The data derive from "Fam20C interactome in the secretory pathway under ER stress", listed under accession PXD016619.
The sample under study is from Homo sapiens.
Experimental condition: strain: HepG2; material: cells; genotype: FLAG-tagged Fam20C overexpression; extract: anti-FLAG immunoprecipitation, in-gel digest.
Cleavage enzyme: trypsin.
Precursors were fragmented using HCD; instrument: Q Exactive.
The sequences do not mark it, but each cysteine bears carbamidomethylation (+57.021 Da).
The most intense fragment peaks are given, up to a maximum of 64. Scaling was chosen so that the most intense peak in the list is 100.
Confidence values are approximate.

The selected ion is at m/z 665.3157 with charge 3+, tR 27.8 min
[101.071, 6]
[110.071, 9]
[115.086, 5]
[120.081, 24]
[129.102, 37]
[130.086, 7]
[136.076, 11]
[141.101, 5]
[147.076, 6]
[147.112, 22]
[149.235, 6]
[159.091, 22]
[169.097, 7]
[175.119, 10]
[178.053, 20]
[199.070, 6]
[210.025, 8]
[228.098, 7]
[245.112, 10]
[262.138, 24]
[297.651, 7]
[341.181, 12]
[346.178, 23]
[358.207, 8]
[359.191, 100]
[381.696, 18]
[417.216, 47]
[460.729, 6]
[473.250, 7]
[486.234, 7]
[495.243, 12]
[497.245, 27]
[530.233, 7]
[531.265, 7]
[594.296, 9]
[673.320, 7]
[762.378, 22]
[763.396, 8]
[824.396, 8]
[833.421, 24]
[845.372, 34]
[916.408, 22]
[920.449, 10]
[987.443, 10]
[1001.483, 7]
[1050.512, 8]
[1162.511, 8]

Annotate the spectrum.
147.112 -> y1 | 262.138 -> y2 | 359.191 -> y3 | 673.320 -> y6 | 845.372 -> y8 | 916.408 -> y9 | 987.443 -> y10 | 497.245 -> b5 | 594.296 -> b6 | 297.651 -> b6(2+) | 346.178 -> b7(2+) | 762.378 -> b8 | 381.696 -> b8(2+) | 833.421 -> b9 | 417.216 -> b9(2+) | 920.449 -> b10 | 460.729 -> b10(2+) | 129.102 -> y1-H2O | 130.086 -> y1-NH3 | 245.112 -> y2-NH3 | 341.181 -> y3-H2O | 495.243 -> b11-H2O(2+) | 141.101 -> int. PA-CO | 169.097 -> int. PA | 159.091 -> Imm-W

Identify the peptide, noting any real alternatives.
GRPGEPPAASSAAGDAGWPN[+0.9840]K (firm)